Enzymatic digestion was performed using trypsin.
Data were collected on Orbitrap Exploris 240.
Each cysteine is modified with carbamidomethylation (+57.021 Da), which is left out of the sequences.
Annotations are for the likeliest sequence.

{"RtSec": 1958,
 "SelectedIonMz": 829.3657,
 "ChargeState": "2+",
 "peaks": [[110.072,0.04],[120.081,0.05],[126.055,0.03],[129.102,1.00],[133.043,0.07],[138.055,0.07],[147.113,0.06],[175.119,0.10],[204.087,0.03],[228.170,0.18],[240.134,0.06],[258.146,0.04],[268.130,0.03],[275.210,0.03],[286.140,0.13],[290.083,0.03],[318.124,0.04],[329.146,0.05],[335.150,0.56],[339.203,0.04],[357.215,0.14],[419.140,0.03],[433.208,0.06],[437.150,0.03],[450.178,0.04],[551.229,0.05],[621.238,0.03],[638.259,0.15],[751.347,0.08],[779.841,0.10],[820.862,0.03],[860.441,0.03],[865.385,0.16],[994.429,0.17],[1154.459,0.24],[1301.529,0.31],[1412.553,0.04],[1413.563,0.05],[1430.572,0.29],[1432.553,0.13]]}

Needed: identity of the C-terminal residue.
Arginine (R).

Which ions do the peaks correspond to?
175.119 [y1], 335.150 [y2], 450.178 [y3], 551.229 [y4], 638.259 [y5], 751.347 [y6], 865.385 [y7], 994.429 [y8], 1154.459 [y9], 1301.529 [y10], 1430.572 [y11], 779.841 [y12++], 228.170 [b2], 357.215 [b3], 318.124 [y2-NH3], 621.238 [y5-NH3], 1412.553 [y11-H2O], 339.203 [b3-H2O], 820.862 [p-NH3++], 240.134 [KE-H2O internal], 258.146 [KE internal], 290.083 [CE internal], 419.140 [EFC-H2O internal], 437.150 [EFC internal], 120.081 [Imm-F], 133.043 [Imm-C(cam)], 1413.563 [y11-H2O M+1]

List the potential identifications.
VKEFCENLSTDCR
Reliability: 0.99
Competing matches: none found

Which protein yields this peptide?
Protein phosphatase 2 scaffold subunit Aalpha (PPP2R1A, G1TCZ8), residues 260 to 272.

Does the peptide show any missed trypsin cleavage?
1 (after K2).

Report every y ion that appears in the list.
y1, y2, y3, y4, y5, y6, y7, y8, y9, y10, y11 and y12.